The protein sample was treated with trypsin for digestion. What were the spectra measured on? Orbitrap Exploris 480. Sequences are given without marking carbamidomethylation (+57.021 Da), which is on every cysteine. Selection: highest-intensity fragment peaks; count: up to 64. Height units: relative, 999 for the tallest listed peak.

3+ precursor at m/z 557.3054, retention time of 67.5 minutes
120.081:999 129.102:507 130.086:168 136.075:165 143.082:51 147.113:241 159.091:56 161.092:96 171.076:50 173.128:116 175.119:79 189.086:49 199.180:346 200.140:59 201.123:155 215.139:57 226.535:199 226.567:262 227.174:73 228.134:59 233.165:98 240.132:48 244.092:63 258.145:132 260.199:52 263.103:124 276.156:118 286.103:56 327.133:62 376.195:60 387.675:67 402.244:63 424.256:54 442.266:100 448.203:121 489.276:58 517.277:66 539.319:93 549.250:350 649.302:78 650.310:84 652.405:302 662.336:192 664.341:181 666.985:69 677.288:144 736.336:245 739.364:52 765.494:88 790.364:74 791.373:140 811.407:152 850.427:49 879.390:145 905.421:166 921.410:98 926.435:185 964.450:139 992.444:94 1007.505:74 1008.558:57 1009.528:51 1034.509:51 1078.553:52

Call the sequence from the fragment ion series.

The precursor at m/z 557.3054, charge 3+, has a neutral mass of 1668.894 Da.

The y ladder begins at 19.018 (water plus a proton) and is read from the C-terminus:
y1 147.113: +128.095 = K
y2 276.156: +129.043 = E
y4 448.203: +172.047 = maybe D + G; order not shown
y5 549.250: +101.047 = T
y6 662.336: +113.086 = L/I
y7 791.373: +129.037 = E
y8 905.421: +114.048 = N
Whole peptide (MH+) minus the last y ion: 764.48 = a gap of unknown composition

b ladder (N-terminus first), start = proton (1.007):
b2 200.140: +199.133 = maybe A + K; order not shown
b4 442.266: +242.126 = maybe E + L/I, or K + N; order not shown
b5 539.319: +97.053 = P
b6 652.405: +113.086 = L/I
b7 765.494: +113.089 = L/I

Putting the steps together: <gap 199.133><gap 242.126>PLLNELT<gap 172.047>EK. This is not a full sequence. I and L are not distinguished.

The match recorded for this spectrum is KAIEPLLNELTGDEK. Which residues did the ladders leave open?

KA accounts for the 199.133 gap (calc. 199.132).
IE accounts for the 242.126 gap (calc. 242.127).
GD accounts for the 172.047 gap (calc. 172.048).
The peptide's calculated mass is 1668.893 Da.

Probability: 0.99
Annotation:
- y1-H2O, 129.102
- y1-NH3, 130.086
- y1, 147.113
- b2, 200.140
- y2-H2O, 258.145
- y2, 276.156
- y7-NH3²⁺, 387.675
- b4-H2O, 424.256
- b4, 442.266
- y4, 448.203
- b5, 539.319
- y5, 549.250
- b6, 652.405
- y6, 662.336
- b7, 765.494
- y7, 791.373
- y8, 905.421
- b9, 1008.558